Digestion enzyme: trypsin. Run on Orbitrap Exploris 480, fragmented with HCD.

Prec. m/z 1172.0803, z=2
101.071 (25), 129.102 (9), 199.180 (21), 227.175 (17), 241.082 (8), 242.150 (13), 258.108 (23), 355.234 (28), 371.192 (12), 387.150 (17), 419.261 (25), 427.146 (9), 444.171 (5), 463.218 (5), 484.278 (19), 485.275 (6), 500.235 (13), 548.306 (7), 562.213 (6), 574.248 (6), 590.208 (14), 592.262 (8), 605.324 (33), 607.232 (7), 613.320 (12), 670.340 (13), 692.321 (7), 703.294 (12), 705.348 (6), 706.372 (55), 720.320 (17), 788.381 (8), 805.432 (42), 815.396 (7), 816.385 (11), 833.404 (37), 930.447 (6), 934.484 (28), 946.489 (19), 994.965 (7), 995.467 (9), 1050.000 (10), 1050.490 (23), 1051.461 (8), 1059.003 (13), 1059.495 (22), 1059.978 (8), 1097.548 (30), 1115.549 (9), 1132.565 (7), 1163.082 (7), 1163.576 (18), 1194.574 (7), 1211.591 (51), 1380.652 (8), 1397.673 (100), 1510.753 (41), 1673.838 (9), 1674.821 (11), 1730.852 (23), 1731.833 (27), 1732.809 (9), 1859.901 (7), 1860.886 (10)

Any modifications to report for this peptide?
No, nothing to report.

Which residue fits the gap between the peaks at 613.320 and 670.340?
The observed gap, 57.020, agrees with the residue mass of glycine (G), 57.021.

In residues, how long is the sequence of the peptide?
20 residues long.

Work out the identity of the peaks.
419.261 y4; 548.306 y5; 605.324 y6; 706.372 y7; 934.484 y9; 1097.548 y10; 1211.591 y11; 1397.673 y12; 1510.753 y13; 1730.852 y15; 930.447 y16^2; 994.965 y17^2; 1059.003 y18^2; 227.175 b2; 355.234 b3; 484.278 b4; 613.320 b5; 670.340 b6; 833.404 b7; 946.489 b8; 1132.565 b9; 129.102 y1-H2O; 1194.574 y11-NH3; 1380.652 y12-NH3; 1050.000 y18-H2O^2; 1050.490 y18-NH3^2; 815.396 b7-H2O; 816.385 b7-NH3; 199.180 a2; 1163.082 precursor-H2O^2; 1163.576 precursor-NH3^2; 242.150 LQ internal; 258.108 QE internal; 371.192 LQE internal; 387.150 QEE internal; 444.171 QEEG internal; 463.218 EGYI internal; 500.235 LQEE internal; 101.071 imm Q; 995.467 y17^2 iso1

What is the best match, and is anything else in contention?
ILQEEGYIWNYEVTGEGSKK
Confidence in the match: very high
Could also be: none

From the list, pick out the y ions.
y4, y5, y6, y7, y9, y10, y11, y12, y13, y15, y16, y17 and y18.

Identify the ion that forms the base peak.
The peak at m/z 1397.673 is assigned to y12, which represents the last 12 residues (WNYEVTGEGSKK), charge 1+.

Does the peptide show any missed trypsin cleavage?
No cut occurred after K19, so the count is 1.